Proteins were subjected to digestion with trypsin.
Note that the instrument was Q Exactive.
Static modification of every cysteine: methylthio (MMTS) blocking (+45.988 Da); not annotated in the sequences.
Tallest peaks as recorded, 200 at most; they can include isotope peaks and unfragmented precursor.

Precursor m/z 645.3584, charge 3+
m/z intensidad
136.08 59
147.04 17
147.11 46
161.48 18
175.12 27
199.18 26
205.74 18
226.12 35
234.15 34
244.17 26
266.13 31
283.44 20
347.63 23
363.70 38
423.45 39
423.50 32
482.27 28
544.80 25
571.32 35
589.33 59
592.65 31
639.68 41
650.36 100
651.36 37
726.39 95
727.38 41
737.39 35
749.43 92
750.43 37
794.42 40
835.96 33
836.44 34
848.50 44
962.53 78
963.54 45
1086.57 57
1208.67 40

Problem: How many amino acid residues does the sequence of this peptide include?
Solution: It contains 17 residues.

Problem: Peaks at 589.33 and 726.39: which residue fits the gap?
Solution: Delta = 137.06; match: histidine (H) (residue mass 137.06).

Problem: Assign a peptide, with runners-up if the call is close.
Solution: APIRPDVVNFVHQNLSK - near certain

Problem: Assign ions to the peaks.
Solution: 147.11 (y1); 234.15 (y2); 589.33 (y5); 726.39 (y6); 363.70 (y6 2+); 1086.57 (y9); 650.36 (b6); 749.43 (b7); 848.50 (b8); 962.53 (b9); 1208.67 (b11); 794.42 (b14 2+); 571.32 (y5-H2O); 639.68 (prec-NH3 3+); 266.13 (internal HQ); 651.36 (b6 isotope); 750.43 (b7 isotope); 963.54 (b9 isotope)

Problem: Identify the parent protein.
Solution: 60S ribosomal protein L4-B-like (LOC103520095, A0A3Q0JK01), residues 32 to 48.